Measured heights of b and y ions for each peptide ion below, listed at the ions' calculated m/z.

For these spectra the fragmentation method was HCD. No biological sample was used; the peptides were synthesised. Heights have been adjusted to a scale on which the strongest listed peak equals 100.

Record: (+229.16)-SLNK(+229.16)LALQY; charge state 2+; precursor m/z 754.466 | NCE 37
mz = 182.081; intensity = 2; label = y1,
mz = 310.140; intensity = 3; label = y2,
mz = 317.202; intensity = 12; label = b1,
mz = 430.286; intensity = 7; label = b2,
mz = 451.297; intensity = 25; label = b4++,
mz = 507.839; intensity = 49; label = b5++,
mz = 543.358; intensity = 100; label = b6++,
mz = 544.329; intensity = 9; label = b3,
mz = 599.900; intensity = 46; label = b7++,
mz = 663.929; intensity = 31; label = b8++,
mz = 901.587; intensity = 7; label = b4,
mz = 964.603; intensity = 2; label = y6,
mz = 1014.671; intensity = 7; label = b5,
mz = 1078.646; intensity = 3; label = y7,
mz = 1085.708; intensity = 8; label = b6,
mz = 1191.730; intensity = 2; label = y8,
mz = 1198.792; intensity = 3; label = b7

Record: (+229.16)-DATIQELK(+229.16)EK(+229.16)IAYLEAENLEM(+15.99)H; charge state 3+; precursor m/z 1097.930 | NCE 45
mz = 156.077; intensity = 100; label = y1,
mz = 303.112; intensity = 10; label = y2,
mz = 345.197; intensity = 36; label = b1,
mz = 416.234; intensity = 17; label = b2,
mz = 432.155; intensity = 1; label = y3,
mz = 517.282; intensity = 28; label = b3,
mz = 630.366; intensity = 11; label = b4,
mz = 679.408; intensity = 3; label = b8++,
mz = 743.930; intensity = 3; label = b9++,
mz = 758.425; intensity = 9; label = b5,
mz = 887.467; intensity = 10; label = b6,
mz = 922.558; intensity = 5; label = b10++,
mz = 979.100; intensity = 3; label = b11++,
mz = 1000.551; intensity = 4; label = b7,
mz = 1014.619; intensity = 4; label = b12++,
mz = 1096.151; intensity = 3; label = b13++,
mz = 1152.693; intensity = 1; label = b14++,
mz = 1217.214; intensity = 2; label = b15++,
mz = 1357.809; intensity = 2; label = b8,
mz = 1374.275; intensity = 1; label = b18++,
mz = 1486.852; intensity = 1; label = b9

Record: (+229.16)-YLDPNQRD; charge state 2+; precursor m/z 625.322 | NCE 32
mz = 393.234; intensity = 6; label = b1,
mz = 506.318; intensity = 4; label = b2,
mz = 558.804; intensity = 6; label = b7++,
mz = 621.345; intensity = 96; label = b3,
mz = 629.300; intensity = 100; label = y5,
mz = 744.327; intensity = 1; label = y6,
mz = 832.440; intensity = 3; label = b5,
mz = 857.411; intensity = 2; label = y7,
mz = 960.499; intensity = 1; label = b6

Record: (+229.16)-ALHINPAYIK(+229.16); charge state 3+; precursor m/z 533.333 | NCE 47
mz = 276.179; intensity = 31; label = b3++,
mz = 301.207; intensity = 54; label = b1,
mz = 332.721; intensity = 4; label = b4++,
mz = 376.276; intensity = 40; label = y1,
mz = 389.742; intensity = 18; label = b5++,
mz = 414.291; intensity = 100; label = b2,
mz = 438.269; intensity = 3; label = b6++,
mz = 489.360; intensity = 21; label = y2,
mz = 551.350; intensity = 46; label = b3,
mz = 652.423; intensity = 14; label = y3,
mz = 664.434; intensity = 2; label = b4,
mz = 723.460; intensity = 6; label = y4,
mz = 778.477; intensity = 1; label = b5,
mz = 820.513; intensity = 4; label = y5

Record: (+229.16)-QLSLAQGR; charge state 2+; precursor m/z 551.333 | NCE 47
mz = 175.119; intensity = 79; label = y1,
mz = 232.140; intensity = 23; label = y2,
mz = 358.229; intensity = 100; label = b1,
mz = 360.199; intensity = 13; label = y3,
mz = 431.236; intensity = 19; label = y4,
mz = 471.313; intensity = 48; label = b2,
mz = 544.320; intensity = 12; label = y5,
mz = 558.345; intensity = 100; label = b3,
mz = 631.352; intensity = 24; label = y6,
mz = 671.429; intensity = 37; label = b4,
mz = 742.466; intensity = 18; label = b5,
mz = 744.436; intensity = 22; label = y7,
mz = 870.525; intensity = 2; label = b6

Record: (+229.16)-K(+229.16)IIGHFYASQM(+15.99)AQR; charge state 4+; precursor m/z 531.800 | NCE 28
mz = 175.119; intensity = 7; label = y1,
mz = 294.218; intensity = 1; label = b1++,
mz = 303.178; intensity = 2; label = y2,
mz = 325.158; intensity = 1; label = y5++,
mz = 336.564; intensity = 19; label = b5+++,
mz = 368.674; intensity = 3; label = y6++,
mz = 374.215; intensity = 8; label = y3,
mz = 385.587; intensity = 31; label = b6+++,
mz = 404.193; intensity = 2; label = y7++,
mz = 435.812; intensity = 12; label = b4++,
mz = 439.941; intensity = 25; label = b7+++,
mz = 463.620; intensity = 30; label = b8+++,
mz = 485.724; intensity = 2; label = y8++,
mz = 492.631; intensity = 8; label = b9+++,
mz = 504.342; intensity = 100; label = b5++,
mz = 521.250; intensity = 11; label = y4,
mz = 535.317; intensity = 5; label = b10+++,
mz = 559.258; intensity = 2; label = y9++,
mz = 577.876; intensity = 34; label = b6++,
mz = 584.329; intensity = 5; label = b11+++,
mz = 649.309; intensity = 7; label = y5,
mz = 659.408; intensity = 9; label = b7++,
mz = 694.926; intensity = 7; label = b8++,
mz = 736.341; intensity = 18; label = y6,
mz = 802.472; intensity = 2; label = b10++,
mz = 807.378; intensity = 21; label = y7,
mz = 970.441; intensity = 7; label = y8

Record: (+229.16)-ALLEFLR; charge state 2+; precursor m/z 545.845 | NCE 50
mz = 175.119; intensity = 88; label = y1,
mz = 288.203; intensity = 8; label = y2,
mz = 301.207; intensity = 75; label = b1,
mz = 414.291; intensity = 100; label = b2,
mz = 435.271; intensity = 16; label = y3,
mz = 527.375; intensity = 65; label = b3,
mz = 564.314; intensity = 4; label = y4,
mz = 656.418; intensity = 50; label = b4,
mz = 677.398; intensity = 3; label = y5,
mz = 790.482; intensity = 2; label = y6,
mz = 803.486; intensity = 2; label = b5